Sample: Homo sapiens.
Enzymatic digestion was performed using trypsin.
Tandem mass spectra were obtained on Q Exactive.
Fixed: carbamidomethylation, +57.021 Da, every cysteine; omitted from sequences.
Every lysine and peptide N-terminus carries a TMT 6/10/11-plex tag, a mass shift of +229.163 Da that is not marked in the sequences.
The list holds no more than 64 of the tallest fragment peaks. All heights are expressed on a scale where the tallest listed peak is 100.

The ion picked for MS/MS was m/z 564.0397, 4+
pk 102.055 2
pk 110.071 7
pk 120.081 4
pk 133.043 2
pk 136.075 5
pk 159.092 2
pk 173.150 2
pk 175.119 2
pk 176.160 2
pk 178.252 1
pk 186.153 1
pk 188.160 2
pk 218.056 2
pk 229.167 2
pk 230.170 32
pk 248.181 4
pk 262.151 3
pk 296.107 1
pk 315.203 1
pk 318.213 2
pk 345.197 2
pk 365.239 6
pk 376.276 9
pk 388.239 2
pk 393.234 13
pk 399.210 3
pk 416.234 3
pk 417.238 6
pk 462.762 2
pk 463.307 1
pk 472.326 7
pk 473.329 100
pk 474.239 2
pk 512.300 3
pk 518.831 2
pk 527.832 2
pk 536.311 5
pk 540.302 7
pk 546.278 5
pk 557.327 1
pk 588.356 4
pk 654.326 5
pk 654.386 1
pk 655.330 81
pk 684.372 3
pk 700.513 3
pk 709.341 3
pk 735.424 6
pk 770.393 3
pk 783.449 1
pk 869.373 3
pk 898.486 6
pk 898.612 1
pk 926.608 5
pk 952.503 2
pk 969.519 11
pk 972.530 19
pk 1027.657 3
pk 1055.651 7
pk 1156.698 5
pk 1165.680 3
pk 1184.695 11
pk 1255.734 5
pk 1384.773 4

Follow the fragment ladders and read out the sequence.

Precursor (4+) at m/z 564.0397: neutral mass 2252.130 Da.

The y ions, taken from the C-terminus, build up from water plus a proton (19.018):
y1 175.119: +156.101 = R
y2 262.151: +87.032 = S
y3 399.210: +137.059 = H
y4 546.278: +147.068 = F
y5 709.341: +163.063 = Y
y6 869.373: +160.032 = C(+57.02)
From the final y ion to the full peptide (MH+): 1383.76 = unidentified residues

Start at 1.007 (a proton) and follow the b series from the N-terminus:
b2 700.513: +699.506 = a mass that would fit K(+229.16) + L/I, after taking off the terminal +229.16
b4 926.608: +226.095 = a mass that would fit E + P
b5 1055.651: +129.043 = E
b6 1184.695: +129.044 = E
b7 1255.734: +71.039 = A
b8 1384.773: +129.039 = E

What the steps support is <699.506><226.095>EEAECYFHSR; they leave the rest open.

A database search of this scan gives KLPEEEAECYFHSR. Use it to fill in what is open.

[TMT6plex]-K[TMT6plex]L accounts for the 699.506 gap (calc. 699.505).
PE accounts for the 226.095 gap (calc. 226.095).
Its calculated mass is 2252.130 Da, and the precursor gives 2252.130.

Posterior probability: 99%
Fragment matches: 175.119 y1; 262.151 y2; 399.210 y3; 546.278 y4; 709.341 y5; 869.373 y6; 700.513 b2; 926.608 b4; 1055.651 b5; 1184.695 b6; 1255.734 b7; 1384.773 b8; 684.372 b8-17^2; 898.612 a4; 1027.657 a5; 1156.698 a6; 102.055 imm E; 110.071 imm H; 120.081 imm F; 133.043 imm C(cam); 136.075 imm Y; 230.170 tag ion